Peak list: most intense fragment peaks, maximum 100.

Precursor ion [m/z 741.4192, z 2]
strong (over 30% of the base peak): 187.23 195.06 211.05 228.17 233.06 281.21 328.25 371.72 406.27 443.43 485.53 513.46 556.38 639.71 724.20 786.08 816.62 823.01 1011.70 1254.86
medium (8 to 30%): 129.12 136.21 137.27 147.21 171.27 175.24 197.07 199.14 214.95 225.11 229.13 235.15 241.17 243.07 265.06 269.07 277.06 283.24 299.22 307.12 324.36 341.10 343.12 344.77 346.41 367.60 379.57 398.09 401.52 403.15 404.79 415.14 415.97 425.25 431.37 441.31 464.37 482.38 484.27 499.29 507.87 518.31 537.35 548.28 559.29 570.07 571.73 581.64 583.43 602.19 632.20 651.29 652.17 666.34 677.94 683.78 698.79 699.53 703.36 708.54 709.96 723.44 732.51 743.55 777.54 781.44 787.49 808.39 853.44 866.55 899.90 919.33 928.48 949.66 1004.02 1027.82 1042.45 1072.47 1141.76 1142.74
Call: VQLGGQELTLPQAK
Match probability: 0.99
Molecular formula: C65H112N18O21
Precursor mass error: -0.7 ppm
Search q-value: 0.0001
Fragment annotation:
mz,ion
443.43,y4
228.17,b2
211.05,b2-17
556.38,y5
328.25,y3-18
1254.86,y12
1141.76,y11
346.41,y3
425.25,y4-18
129.12,y1-18
324.36,b3-17
583.43,b6
732.51,precursor-18^2+
147.21,y1
1027.82,y9

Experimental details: Digestion was done with trypsin. Fragmentation was carried out by HCD. Expect fragment mass errors of up to 0.5 m/z.